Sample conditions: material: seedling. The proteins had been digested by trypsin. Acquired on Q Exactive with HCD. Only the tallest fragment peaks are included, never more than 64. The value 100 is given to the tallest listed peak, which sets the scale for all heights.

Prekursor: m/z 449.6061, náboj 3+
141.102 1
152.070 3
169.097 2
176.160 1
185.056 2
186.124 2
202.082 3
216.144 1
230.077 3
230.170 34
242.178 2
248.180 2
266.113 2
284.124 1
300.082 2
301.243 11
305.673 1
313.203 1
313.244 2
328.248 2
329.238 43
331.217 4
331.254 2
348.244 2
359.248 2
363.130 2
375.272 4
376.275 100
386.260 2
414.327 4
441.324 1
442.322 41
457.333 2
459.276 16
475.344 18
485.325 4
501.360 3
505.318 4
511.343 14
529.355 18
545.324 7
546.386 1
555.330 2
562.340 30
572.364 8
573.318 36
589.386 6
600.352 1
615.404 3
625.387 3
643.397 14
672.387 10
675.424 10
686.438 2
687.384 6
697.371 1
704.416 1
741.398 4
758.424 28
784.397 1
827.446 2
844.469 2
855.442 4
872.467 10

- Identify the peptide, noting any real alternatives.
  (tmt)-VLSNDNVK(tmt)
ID confidence: 99%
Next best: none close

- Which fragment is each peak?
  y1 376.275; b1 329.238; b2 442.322; tag ion 230.170; b5 758.424; b3 529.355; y2 475.344; b4 643.397; b3-H2O 511.343; a1 301.243; b6 872.467; y3-NH3 572.364; y3 589.386; y4-NH3 687.384; a2 414.327; b6-NH3 855.442; b5-NH3 741.398; internal ND 230.077; b4-H2O 625.387; a4 615.404; internal SN 202.082; a3 501.360; a6 844.469; y1-NH3 359.248; y2-H2O 457.333; y4 704.416